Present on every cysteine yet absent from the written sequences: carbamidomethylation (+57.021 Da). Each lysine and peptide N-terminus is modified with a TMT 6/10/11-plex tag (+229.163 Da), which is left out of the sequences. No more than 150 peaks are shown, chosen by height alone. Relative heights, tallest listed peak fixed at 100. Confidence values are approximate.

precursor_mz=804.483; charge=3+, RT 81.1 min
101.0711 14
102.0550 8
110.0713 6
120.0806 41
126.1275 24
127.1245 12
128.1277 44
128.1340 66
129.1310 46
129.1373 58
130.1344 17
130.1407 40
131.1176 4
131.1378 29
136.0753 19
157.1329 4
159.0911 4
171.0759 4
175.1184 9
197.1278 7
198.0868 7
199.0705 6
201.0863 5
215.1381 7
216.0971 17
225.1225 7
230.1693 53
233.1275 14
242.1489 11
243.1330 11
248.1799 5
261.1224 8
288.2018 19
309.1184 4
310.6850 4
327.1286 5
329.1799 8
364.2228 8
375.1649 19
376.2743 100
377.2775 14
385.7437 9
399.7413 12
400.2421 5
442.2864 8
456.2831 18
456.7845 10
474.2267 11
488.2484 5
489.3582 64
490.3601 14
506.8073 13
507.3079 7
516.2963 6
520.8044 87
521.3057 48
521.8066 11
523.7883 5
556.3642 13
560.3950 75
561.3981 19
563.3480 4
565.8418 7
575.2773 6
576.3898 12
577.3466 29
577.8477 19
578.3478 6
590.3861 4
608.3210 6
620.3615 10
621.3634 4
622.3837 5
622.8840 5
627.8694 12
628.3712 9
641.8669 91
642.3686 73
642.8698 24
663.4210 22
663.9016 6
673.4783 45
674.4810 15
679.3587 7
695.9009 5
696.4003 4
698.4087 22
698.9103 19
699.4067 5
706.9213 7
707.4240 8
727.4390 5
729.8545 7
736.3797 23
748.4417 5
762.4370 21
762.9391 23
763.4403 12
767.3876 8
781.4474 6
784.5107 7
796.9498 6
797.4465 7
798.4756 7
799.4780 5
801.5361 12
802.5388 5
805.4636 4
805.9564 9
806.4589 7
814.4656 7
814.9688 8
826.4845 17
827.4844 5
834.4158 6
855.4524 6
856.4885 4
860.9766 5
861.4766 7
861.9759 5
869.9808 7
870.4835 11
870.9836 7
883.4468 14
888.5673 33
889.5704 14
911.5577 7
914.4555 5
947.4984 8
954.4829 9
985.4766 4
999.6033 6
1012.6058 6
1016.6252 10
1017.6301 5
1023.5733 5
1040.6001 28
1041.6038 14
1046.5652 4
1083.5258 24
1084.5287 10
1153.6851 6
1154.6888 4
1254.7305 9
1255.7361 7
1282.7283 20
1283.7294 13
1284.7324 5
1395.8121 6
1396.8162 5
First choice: RNVQALEIELQSQLALK
Estimated confidence: confident
Calculated mass: 2410.4313 Da
Bonds covered: 13 of 16
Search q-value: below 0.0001
Organism: Homo sapiens
Neutral mass: 2410.427 Da
Annotation: 376.2743: y1, 641.8669: b9++, 520.8044: b7++, 560.3950: y3, 642.3686: b9++ isotope, 128.1340: reporter ion, 489.3582: y2, 129.1373: reporter ion, 230.1693: cleaved tag, 521.3057: b7++ isotope, 129.1310: reporter ion, 673.4783: y4, 128.1277: reporter ion, 130.1407: reporter ion, 888.5673: y6, 577.3466: b8++, 131.1378: reporter ion, 1040.6001: b7, 642.8698: b9++ 2nd isotope, 126.1275: reporter ion, 762.9391: b11++ isotope, 698.4087: b10++, 762.4370: b11++, 1282.7283: b9, 561.3981: y3 isotope, 577.8477: b8++ isotope, 698.9103: b10++ isotope, 456.2831: b6++, 130.1344: reporter ion, 216.0971: internal QS, 674.4810: y4 isotope, 889.5704: y6 isotope, 1041.6038: b7 isotope, 490.3601: y2 isotope, 377.2775: y1 isotope, 101.0711: imm. Q, 1283.7294: b9 isotope, 399.7413: b5++, 127.1245: reporter ion, 801.5361: y5, 763.4403: b11++ 2nd isotope, 242.1489: b2-NH3++, 870.4835: b13++ isotope, 243.1330: internal LE, 521.8066: b7++ 2nd isotope, 456.7845: b6++ isotope, 1016.6252: y7, 1254.7305: a9, 102.0550: imm. E, 364.2228: b4++, 329.1799: internal LQS, 784.5107: y5-NH3, 798.4756: b5, 861.4766: b13-NH3++, 225.1225: internal LE-H2O, 215.1381: internal LE-CO, 198.0868: internal QS-H2O, 869.9808: b13++, 797.4465: b12-NH3++, 1255.7361: a9 isotope, 911.5577: b6, 870.9836: b13++ 2nd isotope, 999.6033: y7-NH3, 578.3478: b8++ 2nd isotope, 1012.6058: a7, 796.9498: b12-H2O++, 781.4474: b5-NH3, 1153.6851: b8, 1395.8121: b10, 1017.6301: y7 isotope, 699.4067: b10++ 2nd isotope, 861.9759: b13-NH3++ isotope, 400.2421: b5++ isotope, 860.9766: b13-H2O++, 1284.7324: b9 2nd isotope, 802.5388: y5 isotope, 1023.5733: b7-NH3, 727.4390: b4, 1396.8162: b10 isotope, 799.4780: b5 isotope, 1154.6888: b8 isotope

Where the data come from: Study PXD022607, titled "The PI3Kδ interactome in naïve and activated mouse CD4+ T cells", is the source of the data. The sample comes from Mus musculus. Experimental condition: material: CD4+ T cell blasts; extract: streptavidin affinity purification; mixed: p110δ-AviTag vs control pull-down, unstimulated vs TCR-stimulated. Digestion: trypsin. Spectra were recorded on Q Exactive Plus using HCD fragmentation.